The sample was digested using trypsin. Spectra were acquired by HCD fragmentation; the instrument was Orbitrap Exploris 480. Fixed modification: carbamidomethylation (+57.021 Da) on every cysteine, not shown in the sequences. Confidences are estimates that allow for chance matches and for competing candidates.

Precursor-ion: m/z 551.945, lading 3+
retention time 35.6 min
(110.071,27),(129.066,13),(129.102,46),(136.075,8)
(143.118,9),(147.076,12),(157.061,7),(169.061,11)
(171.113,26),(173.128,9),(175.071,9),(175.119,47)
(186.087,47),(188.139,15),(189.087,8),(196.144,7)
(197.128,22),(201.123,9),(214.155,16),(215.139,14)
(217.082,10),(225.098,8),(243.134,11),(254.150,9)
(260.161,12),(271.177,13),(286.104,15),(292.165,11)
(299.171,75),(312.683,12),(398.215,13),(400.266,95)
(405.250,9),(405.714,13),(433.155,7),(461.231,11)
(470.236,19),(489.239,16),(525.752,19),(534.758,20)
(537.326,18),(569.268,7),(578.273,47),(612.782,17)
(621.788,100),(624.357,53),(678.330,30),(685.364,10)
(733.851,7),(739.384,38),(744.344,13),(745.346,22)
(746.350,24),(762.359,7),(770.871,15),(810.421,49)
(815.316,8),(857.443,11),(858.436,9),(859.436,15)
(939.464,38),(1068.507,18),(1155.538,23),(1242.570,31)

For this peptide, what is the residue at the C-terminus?
Residue: arginine (R).

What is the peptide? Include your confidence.
LGQISSEEADSHPKR
Probability correct: 99%

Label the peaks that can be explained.
110.071 [immonium H]; 143.118 [a2]; 147.076 [internal SS-CO]; 157.061 [internal SS-H2O]; 171.113 [b2]; 173.128 [internal IS-CO]; 175.071 [internal SS]; 175.119 [y1]; 186.087 [internal GQ]; 189.087 [internal SE-CO]; 201.123 [internal IS]; 217.082 [internal SE]; 225.098 [internal SH]; 271.177 [a3]; 299.171 [b3]; 312.683 [y5^2]; 400.266 [y3]; 405.714 [y7^2]; 433.155 [internal SSEE]; 461.231 [y8-H2O^2]; 470.236 [y8^2]; 525.752 [y9-H2O^2]; 534.758 [y9^2]; 537.326 [y4]; 569.268 [y10-H2O^2]; 578.273 [y10^2]; 612.782 [y11-H2O^2]; 621.788 [y11^2]; 624.357 [y5]; 678.330 [y12^2]; 733.851 [y13-NH3^2]; 739.384 [y6]; 762.359 [y14-NH3^2]; 770.871 [y14^2]; 810.421 [y7]; 939.464 [y8]; 1068.507 [y9]; 1155.538 [y10]; 1242.570 [y11]